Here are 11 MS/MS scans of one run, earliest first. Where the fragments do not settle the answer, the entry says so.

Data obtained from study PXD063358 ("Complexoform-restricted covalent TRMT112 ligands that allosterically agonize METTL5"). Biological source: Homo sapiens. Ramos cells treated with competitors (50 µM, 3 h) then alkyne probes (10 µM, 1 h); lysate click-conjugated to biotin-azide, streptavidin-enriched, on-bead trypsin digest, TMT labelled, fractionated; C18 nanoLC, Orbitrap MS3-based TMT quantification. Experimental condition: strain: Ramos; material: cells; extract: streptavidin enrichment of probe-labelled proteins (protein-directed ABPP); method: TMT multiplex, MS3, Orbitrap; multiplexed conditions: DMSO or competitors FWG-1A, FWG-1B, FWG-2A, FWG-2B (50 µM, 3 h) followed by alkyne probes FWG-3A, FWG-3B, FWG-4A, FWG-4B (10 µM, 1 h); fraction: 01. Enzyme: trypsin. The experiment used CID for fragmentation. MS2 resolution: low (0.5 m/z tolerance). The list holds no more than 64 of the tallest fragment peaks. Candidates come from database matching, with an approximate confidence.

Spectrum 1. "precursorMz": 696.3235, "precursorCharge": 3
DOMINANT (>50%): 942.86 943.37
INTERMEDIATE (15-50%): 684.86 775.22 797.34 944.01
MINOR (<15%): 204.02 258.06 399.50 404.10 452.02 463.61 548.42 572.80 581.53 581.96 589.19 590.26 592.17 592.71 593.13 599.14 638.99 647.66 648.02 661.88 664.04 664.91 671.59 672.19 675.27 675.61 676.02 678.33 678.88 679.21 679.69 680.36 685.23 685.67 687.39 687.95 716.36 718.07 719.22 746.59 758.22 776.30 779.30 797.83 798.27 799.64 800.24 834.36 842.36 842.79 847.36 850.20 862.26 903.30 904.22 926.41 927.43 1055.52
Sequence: [TMTpro]-ETYVEQEQGENANDR with an M+1 precursor
Reliability: 0.50
Competing matches: [TMTpro]-ETYVEQ[Deamidated]EQGENANDR, probability 0.20; [TMTpro]-ETYVEQEQGEN[Deamidated]ANDR, probability 0.15
Deamidation and a 13C precursor both add about 1 Da.
Annotated peaks, assuming the first: 404.10 = y3 +NDR, 589.19 = y5 +NA, 775.22 = y7 +GE, 903.30 = y8 +Q, 797.34 = b4, 926.41 = b5 +E, 592.17 = b7++ +QE, 684.86 = b9++ +QG, 842.36 = b12++ +ENA, 779.30 = b4-H2O

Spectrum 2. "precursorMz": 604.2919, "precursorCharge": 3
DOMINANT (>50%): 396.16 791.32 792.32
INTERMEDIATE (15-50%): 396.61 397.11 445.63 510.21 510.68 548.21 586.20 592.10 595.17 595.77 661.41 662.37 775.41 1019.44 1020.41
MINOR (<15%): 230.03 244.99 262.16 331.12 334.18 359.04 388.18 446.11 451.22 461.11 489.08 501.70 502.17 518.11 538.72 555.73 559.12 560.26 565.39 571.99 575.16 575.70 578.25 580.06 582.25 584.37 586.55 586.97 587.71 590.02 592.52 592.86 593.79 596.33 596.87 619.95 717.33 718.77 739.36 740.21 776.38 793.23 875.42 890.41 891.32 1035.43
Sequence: [TMTpro]-ENINDEPVDM[Oxidation]SAR with an M+1 precursor
Reliability: 0.99
Annotated peaks: 595.17 = y5, 791.32 = y7 +PV, 396.16 = y7++, 1035.43 = y9 +DE, 518.11 = y9++, 575.16 = y10++ +N, 548.21 = b2 +[TMTpro]-EN, 661.41 = b3 +I, 775.41 = b4 +N, 890.41 = b5 +D, 1019.44 = b6 +E, 510.21 = b6++, 739.36 = b10++, 662.37 = b3 13C, 776.38 = b4 13C, 792.32 = y7 13C, 1020.41 = b6 13C

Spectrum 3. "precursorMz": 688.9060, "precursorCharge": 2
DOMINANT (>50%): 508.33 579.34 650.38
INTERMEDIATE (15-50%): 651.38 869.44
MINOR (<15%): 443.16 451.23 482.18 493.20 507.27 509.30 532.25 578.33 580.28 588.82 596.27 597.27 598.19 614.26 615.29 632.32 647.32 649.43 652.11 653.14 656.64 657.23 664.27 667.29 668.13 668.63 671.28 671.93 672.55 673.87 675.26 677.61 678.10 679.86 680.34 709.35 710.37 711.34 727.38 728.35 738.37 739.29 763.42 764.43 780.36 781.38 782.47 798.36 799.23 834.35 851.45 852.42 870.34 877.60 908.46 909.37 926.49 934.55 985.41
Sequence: ISIEGNIAAGK[TMTpro]
Reliability: 0.99
Annotated peaks: 451.23 = y1 +K[TMTpro], 508.33 = y2 +G, 579.34 = y3 +A, 650.38 = y4 +A, 763.42 = y5 +I, 877.60 = y6 +N, 934.55 = y7 +G, 443.16 = b4, 614.26 = b6 +GN, 727.38 = b7 +I, 798.36 = b8 +A, 869.44 = b9 +A, 926.49 = b10 +G, 482.18 = b5-H2O, 596.27 = b6-H2O, 709.35 = b7-H2O, 710.37 = b7-NH3, 780.36 = b8-H2O, 781.38 = b8-NH3, 851.45 = b9-H2O, 908.46 = b10-H2O, 679.86 = precursor-H2O++, 509.30 = y2 13C, 580.28 = y3 13C, 615.29 = b6 13C, 651.38 = y4 13C, 711.34 = b7-NH3 13C, 728.35 = b7 13C, 764.43 = y5 13C, 782.47 = b8-NH3 13C, 799.23 = b8 13C, 870.34 = b9 13C

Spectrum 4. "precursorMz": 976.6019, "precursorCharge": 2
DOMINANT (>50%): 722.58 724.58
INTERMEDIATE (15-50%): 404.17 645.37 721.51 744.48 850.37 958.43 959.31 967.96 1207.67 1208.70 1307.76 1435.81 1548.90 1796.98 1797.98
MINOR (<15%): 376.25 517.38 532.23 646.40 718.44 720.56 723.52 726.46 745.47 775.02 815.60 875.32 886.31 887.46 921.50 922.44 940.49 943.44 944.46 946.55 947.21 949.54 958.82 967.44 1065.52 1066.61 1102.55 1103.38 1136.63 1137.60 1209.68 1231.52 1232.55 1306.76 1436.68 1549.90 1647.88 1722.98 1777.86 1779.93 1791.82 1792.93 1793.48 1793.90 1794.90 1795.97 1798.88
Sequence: [TMTpro]-VIQVAAGSSN[Deamidated]LK[TMTpro]R
Reliability: 0.70
Competing matches: [TMTpro]-VIQVAAGSSNLK[TMTpro]R with an M+1 precursor, probability 0.15
Deamidation and a 13C precursor both add about 1 Da.
Annotated peaks, assuming the first: 720.56 = y3 +LK[TMTpro]R, 1066.61 = y7, 1137.60 = y8 +A, 1208.70 = y9 +A, 1307.76 = y10 +V, 1435.81 = y11 +Q, 718.44 = y11++, 1548.90 = y12 +I, 775.02 = y12++, 404.17 = b1 +[TMTpro]-V, 517.38 = b2 +I, 645.37 = b3 +Q, 744.48 = b4 +V, 815.60 = b5 +A, 943.44 = b7 +AG, 726.46 = b4-H2O, 376.25 = a1, 967.44 = precursor-H2O++, 745.47 = b4 13C, 1209.68 = y9 13C, 1436.68 = y11 13C, 1549.90 = y12 13C

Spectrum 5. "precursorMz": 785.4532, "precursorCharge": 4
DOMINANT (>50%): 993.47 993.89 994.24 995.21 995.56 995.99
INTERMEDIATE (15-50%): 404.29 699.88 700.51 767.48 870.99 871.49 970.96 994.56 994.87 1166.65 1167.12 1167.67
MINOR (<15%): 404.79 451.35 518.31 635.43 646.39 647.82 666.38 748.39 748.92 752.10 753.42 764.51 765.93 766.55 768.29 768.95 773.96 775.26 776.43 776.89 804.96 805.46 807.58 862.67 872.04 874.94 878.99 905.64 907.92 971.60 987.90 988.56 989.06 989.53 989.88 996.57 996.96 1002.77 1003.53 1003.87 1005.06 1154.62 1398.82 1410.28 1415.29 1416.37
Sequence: [TMTpro]-NVGTRPINLEPIFQGYIDSLK[TMTpro]R
Reliability: 0.99
Annotated peaks: 807.58 = y4, 404.29 = y4++, 765.93 = y10++, 871.49 = y12++ +PI, 1154.62 = y17++, 518.31 = b2 +[TMTpro]-NV, 635.43 = b9++, 1398.82 = b10 +E, 748.39 = b11++ +P, 804.96 = b12++ +I, 970.96 = b15++ +FQG, 1167.12 = b18++ +YID, 989.06 = b21+++ +SLK[TMTpro], 699.88 = y15+++ or b10++

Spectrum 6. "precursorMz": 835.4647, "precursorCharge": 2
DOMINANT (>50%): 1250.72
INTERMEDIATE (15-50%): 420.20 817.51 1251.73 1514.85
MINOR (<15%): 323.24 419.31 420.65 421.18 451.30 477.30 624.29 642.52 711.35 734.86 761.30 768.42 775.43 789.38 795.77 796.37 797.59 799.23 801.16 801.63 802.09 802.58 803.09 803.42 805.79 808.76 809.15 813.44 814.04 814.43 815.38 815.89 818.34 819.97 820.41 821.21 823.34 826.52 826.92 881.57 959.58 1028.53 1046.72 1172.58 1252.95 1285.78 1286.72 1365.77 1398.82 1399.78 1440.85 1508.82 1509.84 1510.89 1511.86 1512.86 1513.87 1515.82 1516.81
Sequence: [TMTpro]-N[Deamidated]GFSGLFSGLIPR
Reliability: 0.98
Annotated peaks: 642.52 = y6, 789.38 = y7 +F, 959.58 = y9 +GL, 1046.72 = y10 +S, 1250.72 = y12 +GF, 420.20 = b1 +[TMTpro]-N[Deamidated], 477.30 = b2 +G, 711.35 = b4 +FS, 768.42 = b5 +G, 881.57 = b6 +L, 1172.58 = b9 +FSG, 1285.78 = b10 +L, 1398.82 = b11 +I, 826.52 = precursor-H2O++, 1251.73 = y12 13C, 1286.72 = b10 13C, 1399.78 = b11 13C

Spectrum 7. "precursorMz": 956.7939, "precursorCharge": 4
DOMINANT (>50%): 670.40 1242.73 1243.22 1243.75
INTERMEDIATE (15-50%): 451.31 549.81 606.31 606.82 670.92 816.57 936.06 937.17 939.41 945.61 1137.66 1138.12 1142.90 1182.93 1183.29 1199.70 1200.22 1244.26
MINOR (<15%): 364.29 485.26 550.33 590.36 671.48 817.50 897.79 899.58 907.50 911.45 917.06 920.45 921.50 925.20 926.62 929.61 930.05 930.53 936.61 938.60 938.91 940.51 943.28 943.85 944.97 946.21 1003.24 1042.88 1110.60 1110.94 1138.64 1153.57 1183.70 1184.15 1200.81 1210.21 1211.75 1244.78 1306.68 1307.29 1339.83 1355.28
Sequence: [TMTpro]-TLAHLEELQPLPQRPSPWPQASLLGATVTVLR with an M+1 precursor
Reliability: 0.90
Annotated peaks: 816.57 = y8, 929.61 = y9 +L, 1138.12 = y21++, 1242.73 = y23++ +PL, 1306.68 = y24++ +Q, 590.36 = b3 +[TMTpro]-TLA, 364.29 = b4++ +H, 485.26 = b6++ +LE, 549.81 = b7++ +E, 1211.75 = b8 +L, 606.31 = b8++, 1339.83 = b9 +Q, 670.40 = b9++, 1199.70 = b18++, 817.50 = y8 13C

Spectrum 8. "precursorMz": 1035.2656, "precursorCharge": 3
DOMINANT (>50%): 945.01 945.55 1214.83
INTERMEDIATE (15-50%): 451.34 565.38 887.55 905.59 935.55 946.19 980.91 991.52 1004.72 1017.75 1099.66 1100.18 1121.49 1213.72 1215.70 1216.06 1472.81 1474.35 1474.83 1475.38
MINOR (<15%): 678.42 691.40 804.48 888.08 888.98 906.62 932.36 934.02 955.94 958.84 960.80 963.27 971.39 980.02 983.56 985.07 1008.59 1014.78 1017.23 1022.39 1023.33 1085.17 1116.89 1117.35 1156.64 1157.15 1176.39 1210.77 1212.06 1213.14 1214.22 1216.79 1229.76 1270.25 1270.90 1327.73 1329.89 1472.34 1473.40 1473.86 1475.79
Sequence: [TMTpro]-TVGEIMWGYK[TMTpro]DPLVNLINK[TMTpro] with an M+1 precursor
Reliability: 0.99
Annotated peaks: 451.34 = y1 +K[TMTpro], 565.38 = y2 +N, 678.42 = y3 +I, 905.59 = y5 +NL, 1004.72 = y6 +V, 1214.83 = y8 +PL, 1329.89 = y9 +D, 963.27 = y11++ +YK[TMTpro], 691.40 = b4, 804.48 = b5 +I, 935.55 = b6 +M, 945.01 = b11++, 1156.64 = b15++, 1213.14 = b16++ +L, 887.55 = b10++ or y5-H2O, 1099.66 = b14++ or y7-H2O, 906.62 = y5 13C, 1215.70 = y8 13C

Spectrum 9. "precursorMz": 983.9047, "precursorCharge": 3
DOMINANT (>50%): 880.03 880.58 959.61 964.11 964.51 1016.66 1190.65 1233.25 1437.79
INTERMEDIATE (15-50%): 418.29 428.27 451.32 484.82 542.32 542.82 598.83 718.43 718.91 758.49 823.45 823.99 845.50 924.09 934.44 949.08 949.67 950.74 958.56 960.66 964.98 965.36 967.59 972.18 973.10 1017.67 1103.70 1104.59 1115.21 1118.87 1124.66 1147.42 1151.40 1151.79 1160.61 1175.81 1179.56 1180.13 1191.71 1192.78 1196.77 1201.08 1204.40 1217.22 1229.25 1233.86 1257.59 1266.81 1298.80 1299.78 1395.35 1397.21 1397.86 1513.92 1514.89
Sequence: [TMTpro]-LVLSLEPLEHPLISSPSFFSK[TMTpro] with an M+1 precursor
Reliability: 0.99
Annotated peaks: 451.32 = y1 +K[TMTpro], 1016.66 = y6, 1103.70 = y7 +S, 1190.65 = y8 +S, 1513.92 = y11 +PLI, 1160.61 = y18++, 418.29 = b1 +[TMTpro]-L, 959.61 = b6, 1298.80 = b9 +PLE, 718.43 = b10++ +H, 823.45 = b12++ +PL, 880.03 = b13++ +I, 960.66 = b6 13C, 1017.67 = y6 13C, 1104.59 = y7 13C, 1191.71 = y8 13C, 1299.78 = b9 13C, 1514.89 = y11 13C

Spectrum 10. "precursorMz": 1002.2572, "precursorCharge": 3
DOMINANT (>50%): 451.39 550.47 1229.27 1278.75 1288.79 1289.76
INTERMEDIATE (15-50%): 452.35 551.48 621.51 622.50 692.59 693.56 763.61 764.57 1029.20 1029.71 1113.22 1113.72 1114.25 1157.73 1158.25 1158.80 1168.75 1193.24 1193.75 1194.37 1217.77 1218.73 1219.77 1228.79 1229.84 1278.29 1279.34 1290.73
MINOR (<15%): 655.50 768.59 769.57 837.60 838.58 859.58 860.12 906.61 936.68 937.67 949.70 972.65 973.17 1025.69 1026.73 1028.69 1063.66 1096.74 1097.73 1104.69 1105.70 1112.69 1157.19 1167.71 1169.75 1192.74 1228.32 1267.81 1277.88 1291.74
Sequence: [TMTpro]-TAVISIGNQLLHLK[TMTpro]ETDTATLR with an M+2 precursor
Reliability: 0.45
Annotated peaks: 906.61 = y8, 1029.20 = y15++, 1157.73 = y18++ +SIG, 1113.72 = b15++, 1104.69 = b15-H2O++

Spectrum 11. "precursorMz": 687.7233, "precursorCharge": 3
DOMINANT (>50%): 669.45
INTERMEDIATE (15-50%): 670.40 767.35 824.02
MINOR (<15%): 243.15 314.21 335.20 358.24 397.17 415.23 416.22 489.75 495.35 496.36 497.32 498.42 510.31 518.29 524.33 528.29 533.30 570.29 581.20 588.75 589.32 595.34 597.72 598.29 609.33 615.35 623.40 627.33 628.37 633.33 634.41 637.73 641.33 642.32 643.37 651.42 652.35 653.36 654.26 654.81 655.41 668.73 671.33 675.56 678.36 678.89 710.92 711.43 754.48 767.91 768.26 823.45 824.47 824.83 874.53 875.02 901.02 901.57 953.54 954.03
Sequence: [TMTpro]-NVFEALSELIILTASH
Reliability: 0.90
Annotated peaks: 243.15 = y2 +SH, 314.21 = y3 +A, 415.23 = y4 +T, 528.29 = y5 +L, 641.33 = y6 +I, 754.48 = y7 +I, 634.41 = y12++, 518.29 = b2 +[TMTpro]-NV, 654.26 = b9++, 710.92 = b10++ +I, 767.35 = b11++ +I, 824.02 = b12++ +L, 874.53 = b13++ +T, 953.54 = b15++ +AS, 397.17 = y4-H2O, 510.31 = y5-H2O, 623.40 = y6-H2O, 416.22 = y4 13C, 642.32 = y6 13C